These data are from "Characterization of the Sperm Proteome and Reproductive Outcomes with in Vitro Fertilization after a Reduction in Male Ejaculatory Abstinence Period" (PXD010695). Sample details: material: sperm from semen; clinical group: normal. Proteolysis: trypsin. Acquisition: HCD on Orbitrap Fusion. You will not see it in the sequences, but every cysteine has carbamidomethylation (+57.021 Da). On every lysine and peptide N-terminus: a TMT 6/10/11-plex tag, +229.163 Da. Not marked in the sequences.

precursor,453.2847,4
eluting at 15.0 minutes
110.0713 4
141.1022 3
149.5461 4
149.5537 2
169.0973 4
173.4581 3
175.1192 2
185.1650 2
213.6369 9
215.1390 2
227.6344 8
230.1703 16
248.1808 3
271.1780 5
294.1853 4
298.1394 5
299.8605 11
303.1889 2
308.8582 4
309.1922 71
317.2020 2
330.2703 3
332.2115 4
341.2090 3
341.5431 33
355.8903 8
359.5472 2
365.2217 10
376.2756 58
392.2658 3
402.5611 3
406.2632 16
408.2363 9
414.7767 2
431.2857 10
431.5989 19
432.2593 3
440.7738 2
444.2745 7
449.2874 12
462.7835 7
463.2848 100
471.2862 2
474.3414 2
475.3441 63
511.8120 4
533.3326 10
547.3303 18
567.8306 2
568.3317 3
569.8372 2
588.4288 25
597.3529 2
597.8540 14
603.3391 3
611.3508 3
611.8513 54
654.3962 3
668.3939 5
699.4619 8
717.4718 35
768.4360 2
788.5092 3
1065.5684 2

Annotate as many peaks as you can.
376.2756 -> y1; 475.3441 -> y2; 588.4288 -> y3; 717.4718 -> y4; 788.5092 -> y5; 317.2020 -> b1; 227.6344 -> b2++; 406.2632 -> b3++; 271.1780 -> b3+++; 463.2848 -> b4++; 309.1922 -> b4+++; 511.8120 -> b5++; 341.5431 -> b5+++; 547.3303 -> b6++; 365.2217 -> b6+++; 611.8513 -> b7++; 408.2363 -> b7+++; 668.3939 -> b8++; 699.4619 -> y4-H2O; 603.3391 -> b7-NH3++; 141.1022 -> internal-PA-CO; 169.0973 -> internal-PA; 298.1394 -> internal-PAE; 110.0713 -> immonium H; 230.1703 -> intact tag

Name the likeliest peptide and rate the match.
SHKNPAEIVK (confidence 99%)

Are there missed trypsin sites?
1, on the C-terminal side of K3.

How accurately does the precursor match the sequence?
The error is +0.9 ppm, given a calculated m/z of 453.2843.

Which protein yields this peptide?
Calcium-binding protein 39-like (CAB39L, Q9H9S4), residues 10 to 19.